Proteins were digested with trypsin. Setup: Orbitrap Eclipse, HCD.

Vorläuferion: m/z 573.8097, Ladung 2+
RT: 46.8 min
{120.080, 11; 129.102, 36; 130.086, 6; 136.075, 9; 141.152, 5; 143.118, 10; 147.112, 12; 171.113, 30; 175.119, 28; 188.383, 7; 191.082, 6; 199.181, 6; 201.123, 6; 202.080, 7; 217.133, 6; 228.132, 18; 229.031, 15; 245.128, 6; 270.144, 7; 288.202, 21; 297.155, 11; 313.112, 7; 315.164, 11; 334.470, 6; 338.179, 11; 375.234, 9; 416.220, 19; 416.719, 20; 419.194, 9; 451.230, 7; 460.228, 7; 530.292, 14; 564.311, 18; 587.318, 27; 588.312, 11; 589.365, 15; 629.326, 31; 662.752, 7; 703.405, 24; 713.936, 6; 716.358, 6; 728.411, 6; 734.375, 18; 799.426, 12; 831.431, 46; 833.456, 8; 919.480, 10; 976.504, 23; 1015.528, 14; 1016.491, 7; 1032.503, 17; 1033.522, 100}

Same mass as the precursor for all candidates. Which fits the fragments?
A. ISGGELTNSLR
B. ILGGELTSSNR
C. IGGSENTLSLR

Option C.

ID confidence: secure, 99%
Matched peaks:
y10	1033.522
b2	171.113
y1	175.119
y6	703.405
y9	976.504
y2	288.202
b3	228.132
y5	589.365
b4-H2O	297.155
b4	315.164
y8	919.480
a2	143.118
y3	375.234
y10-NH3	1016.491
internal GGS	202.080
internal LS	201.123